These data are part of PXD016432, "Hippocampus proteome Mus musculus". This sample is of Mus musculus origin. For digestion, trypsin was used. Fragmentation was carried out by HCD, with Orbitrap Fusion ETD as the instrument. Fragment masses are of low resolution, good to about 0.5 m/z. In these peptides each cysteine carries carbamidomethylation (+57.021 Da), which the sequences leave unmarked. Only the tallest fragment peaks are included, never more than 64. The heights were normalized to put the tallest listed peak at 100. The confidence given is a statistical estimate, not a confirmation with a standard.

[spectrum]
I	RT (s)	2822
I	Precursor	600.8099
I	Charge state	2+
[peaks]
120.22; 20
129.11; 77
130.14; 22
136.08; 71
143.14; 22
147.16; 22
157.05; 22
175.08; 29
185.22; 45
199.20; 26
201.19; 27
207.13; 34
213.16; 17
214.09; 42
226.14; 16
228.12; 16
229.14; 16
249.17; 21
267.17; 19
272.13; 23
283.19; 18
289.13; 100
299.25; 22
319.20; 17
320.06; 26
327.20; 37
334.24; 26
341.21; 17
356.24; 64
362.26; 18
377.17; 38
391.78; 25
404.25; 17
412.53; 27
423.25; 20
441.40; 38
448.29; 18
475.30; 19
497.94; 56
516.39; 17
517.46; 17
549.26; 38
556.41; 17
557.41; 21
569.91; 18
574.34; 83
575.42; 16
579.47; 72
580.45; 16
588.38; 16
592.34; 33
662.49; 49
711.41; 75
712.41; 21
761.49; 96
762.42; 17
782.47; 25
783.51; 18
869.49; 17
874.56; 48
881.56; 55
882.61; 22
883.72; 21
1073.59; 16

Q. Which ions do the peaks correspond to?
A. 175.08 y1 +R, 289.13 y2 +N, 404.25 y3 +D, 517.46 y4 +L, 574.34 y5 +G, 711.41 y6 +H, 356.24 y6++, 881.56 y8 +GL, 441.40 y8++, 497.94 y9++ +L, 207.13 b1 +(carb)-Y, 320.06 b2 +L, 377.17 b3 +G, 157.05 y1-H2O, 272.13 y2-NH3, 556.41 y5-H2O, 136.08 immonium Y, 575.42 y5 M+1, 712.41 y6 M+1, 882.61 y8 M+1

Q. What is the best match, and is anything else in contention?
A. (carb)-YLGLHGLDNR
Confidence: 90%

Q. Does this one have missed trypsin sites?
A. None were missed.